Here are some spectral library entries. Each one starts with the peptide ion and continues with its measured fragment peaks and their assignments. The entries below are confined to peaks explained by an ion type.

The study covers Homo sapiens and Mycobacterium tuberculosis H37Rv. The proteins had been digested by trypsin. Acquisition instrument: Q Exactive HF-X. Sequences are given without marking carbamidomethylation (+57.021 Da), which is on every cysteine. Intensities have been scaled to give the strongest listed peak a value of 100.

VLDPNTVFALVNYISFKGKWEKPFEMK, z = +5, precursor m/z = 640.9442
120.081 (100) (F immonium); 129.102 (26) (y1-H2O); 136.075 (19) (Y immonium); 147.112 (10) (y1); 157.133 (14) (int(AL-CO)); 185.129 (11) (int(AL)); 185.165 (39) (a2); 191.117 (29) (int(FA-CO)); 212.103 (15) (int(PN)); 213.159 (21) (b2)
214.119 (8) (int(VN)); 219.112 (33) (int(FA)); 250.118 (13) (int(NY-CO)); 278.113 (17) (int(NY)); 278.153 (15) (y2); 295.140 (19) (int(PNT-H2O)); 313.150 (25) (int(PNT)); 328.187 (8) (b3); 332.196 (21) (int(FAL)); 428.177 (12) (int(DPNT))
539.280 (8) (b5); 622.319 (15) (b6-H2O); 651.316 (20) (y5); 678.015 (14) (y16³⁺); 739.394 (17) (b7); 748.737 (13) (y18³⁺); 772.412 (13) (y19³⁺); 821.426 (32) (y13²⁺); 877.966 (38) (y14²⁺); 959.499 (21) (y15²⁺)
1008.013 (7) (y16-NH3²⁺); 1016.522 (59) (y16²⁺); 1066.051 (22) (y17²⁺); 1066.556 (32) (y17²⁺ isotope); 1094.533 (12) (y8); 1122.585 (11) (y18²⁺); 1158.117 (9) (y19²⁺); 1279.653 (19) (y10)
How sure: high

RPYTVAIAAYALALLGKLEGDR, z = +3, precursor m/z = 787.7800
136.075 (48) (Y immonium); 171.112 (7) (int(VA)); 173.128 (8) (int(TV-CO)); 175.119 (12) (y1); 185.128 (6) (int(AI)); 201.123 (100) (int(TV)); 235.107 (5) (int(AY)); 347.167 (11) (y3); 401.232 (7) (b7²⁺); 436.751 (22) (b8²⁺)
472.270 (23) (b9²⁺); 476.208 (6) (y4); 553.801 (21) (b10²⁺); 589.323 (32) (b11²⁺); 645.861 (8) (b12²⁺); 681.380 (7) (b13²⁺); 688.375 (6) (b6); 729.413 (16) (b14-NH3²⁺); 774.407 (43) (y7); 801.459 (7) (b7)
828.480 (6) (y16-H2O²⁺); 872.498 (7) (b8); 887.492 (31) (y8); 943.532 (37) (b9); 1000.578 (18) (y9); 1071.617 (26) (y10); 1106.594 (8) (b10); 1177.628 (24) (b11); 1184.695 (14) (y11); 1255.731 (8) (y12)
1361.754 (8) (b13)
How sure: high